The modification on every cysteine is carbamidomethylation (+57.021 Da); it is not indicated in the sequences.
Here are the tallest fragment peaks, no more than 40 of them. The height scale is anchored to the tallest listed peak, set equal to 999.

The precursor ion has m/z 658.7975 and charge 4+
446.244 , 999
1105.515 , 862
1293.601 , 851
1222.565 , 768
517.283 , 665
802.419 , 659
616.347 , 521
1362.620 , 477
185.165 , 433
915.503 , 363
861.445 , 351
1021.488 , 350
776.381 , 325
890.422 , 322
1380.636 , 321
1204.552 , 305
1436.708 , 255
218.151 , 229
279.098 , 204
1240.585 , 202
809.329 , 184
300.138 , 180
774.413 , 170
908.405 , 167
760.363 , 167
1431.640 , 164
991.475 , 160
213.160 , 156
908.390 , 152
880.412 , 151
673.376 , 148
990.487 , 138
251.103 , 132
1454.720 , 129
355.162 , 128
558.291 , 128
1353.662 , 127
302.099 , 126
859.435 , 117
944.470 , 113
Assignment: YDAANHHVISNASCTTNCVAPMAK (prob. 99%)
Mods: only the fixed ones
Formula: C108H170N34O37S3
Matched intensity: 64%
Bonds covered: 14 of 23
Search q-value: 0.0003
Protein match: Glyceraldehyde-3-phosphate dehydrogenase 2 (gap2, A0ABY3Z951)
Protein's organism: Streptomyces rimosus
Residues whose order the peaks leave open: Y1-D2, A3-H7, S10-N11, C14-T15, P21-M22, A23-K24
Fragment ions: 446.244 y4; 1293.601 b12; 1222.565 b11; 517.283 y5; 616.347 y6; 1362.620 b13-18; 185.165 internal-VI-28; 1021.488 b9; 776.381 y7; 890.422 y8; 1380.636 b13; 1204.552 b11-18; 218.151 y2; 279.098 b2; 809.329 b7; 300.138 internal-APM; 908.405 b8; 991.475 y9; 213.160 internal-VI; 880.412 a8; 251.103 a2

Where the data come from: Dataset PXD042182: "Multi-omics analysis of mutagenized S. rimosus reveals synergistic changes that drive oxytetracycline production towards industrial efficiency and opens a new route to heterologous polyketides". Derived from Streptomyces rimosus subsp. rimosus. Experimental condition: material: cells. Digestion protease: trypsin. The data come from Q Exactive HF. These are deconvoluted peaks, so an ion of higher charge, the precursor included, can appear at its 1+ m/z.